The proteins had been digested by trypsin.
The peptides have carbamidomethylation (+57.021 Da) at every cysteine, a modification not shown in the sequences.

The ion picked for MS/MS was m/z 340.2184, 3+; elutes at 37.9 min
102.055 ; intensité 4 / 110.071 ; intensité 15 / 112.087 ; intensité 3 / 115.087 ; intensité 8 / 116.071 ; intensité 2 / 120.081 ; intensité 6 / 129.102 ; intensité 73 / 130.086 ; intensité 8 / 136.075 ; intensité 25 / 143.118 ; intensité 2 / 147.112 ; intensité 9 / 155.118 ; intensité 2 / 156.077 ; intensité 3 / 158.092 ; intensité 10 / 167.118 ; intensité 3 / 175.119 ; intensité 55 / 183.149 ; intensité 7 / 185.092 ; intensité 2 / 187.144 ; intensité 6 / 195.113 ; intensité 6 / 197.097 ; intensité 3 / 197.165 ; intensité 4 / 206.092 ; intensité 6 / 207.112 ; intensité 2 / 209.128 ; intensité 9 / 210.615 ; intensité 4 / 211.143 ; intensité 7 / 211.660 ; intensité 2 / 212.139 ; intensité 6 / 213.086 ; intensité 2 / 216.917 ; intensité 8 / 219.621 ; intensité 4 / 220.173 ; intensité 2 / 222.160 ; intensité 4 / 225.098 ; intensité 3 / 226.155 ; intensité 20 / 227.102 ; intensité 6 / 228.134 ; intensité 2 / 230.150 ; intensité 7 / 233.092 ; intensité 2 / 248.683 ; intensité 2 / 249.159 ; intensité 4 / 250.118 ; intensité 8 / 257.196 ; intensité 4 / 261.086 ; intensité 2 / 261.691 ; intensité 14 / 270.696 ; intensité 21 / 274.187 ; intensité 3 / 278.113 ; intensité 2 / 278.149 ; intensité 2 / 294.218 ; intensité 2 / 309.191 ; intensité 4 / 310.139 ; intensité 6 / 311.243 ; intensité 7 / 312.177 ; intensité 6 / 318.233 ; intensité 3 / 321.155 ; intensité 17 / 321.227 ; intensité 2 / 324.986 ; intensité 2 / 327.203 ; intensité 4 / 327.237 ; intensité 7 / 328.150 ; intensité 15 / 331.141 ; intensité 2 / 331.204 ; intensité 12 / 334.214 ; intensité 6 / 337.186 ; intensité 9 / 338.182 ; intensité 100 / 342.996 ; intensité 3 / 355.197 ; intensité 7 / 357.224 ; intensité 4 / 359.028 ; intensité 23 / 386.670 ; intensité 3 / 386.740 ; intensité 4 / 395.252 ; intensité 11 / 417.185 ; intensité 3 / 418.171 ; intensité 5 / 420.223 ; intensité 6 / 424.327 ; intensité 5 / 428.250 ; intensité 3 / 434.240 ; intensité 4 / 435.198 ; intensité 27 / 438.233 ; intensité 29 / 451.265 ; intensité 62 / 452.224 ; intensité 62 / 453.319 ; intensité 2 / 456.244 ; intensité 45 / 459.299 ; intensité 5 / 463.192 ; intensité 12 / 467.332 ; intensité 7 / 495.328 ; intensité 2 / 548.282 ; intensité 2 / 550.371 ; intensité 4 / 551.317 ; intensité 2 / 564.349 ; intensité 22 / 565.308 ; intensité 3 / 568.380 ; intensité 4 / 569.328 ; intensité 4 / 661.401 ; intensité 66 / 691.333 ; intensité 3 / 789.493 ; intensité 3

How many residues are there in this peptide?
Residues: 8.

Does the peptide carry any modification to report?
No modification to report.

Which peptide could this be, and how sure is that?
TKKPLIYR
Assignment confidence: 0.99
Competing matches: nothing close

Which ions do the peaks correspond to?
175.119 y1
338.182 y2
451.265 y3
564.349 y4
661.401 y5
331.204 y5^2+
789.493 y6
395.252 y6^2+
459.299 y7^2+
230.150 b2
568.380 b5
158.092 y1-NH3
321.155 y2-NH3
434.240 y3-NH3
386.740 y6-NH3^2+
212.139 b2-H2O
550.371 b5-H2O
334.214 prec-H2O^3+
467.332 int KKPL
112.087 imm(R-NH3)
136.075 imm(Y)

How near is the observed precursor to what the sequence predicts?
theoretical_mz=340.2184; error=-0.1 ppm.

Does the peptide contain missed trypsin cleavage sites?
1, on the C-terminal side of K2.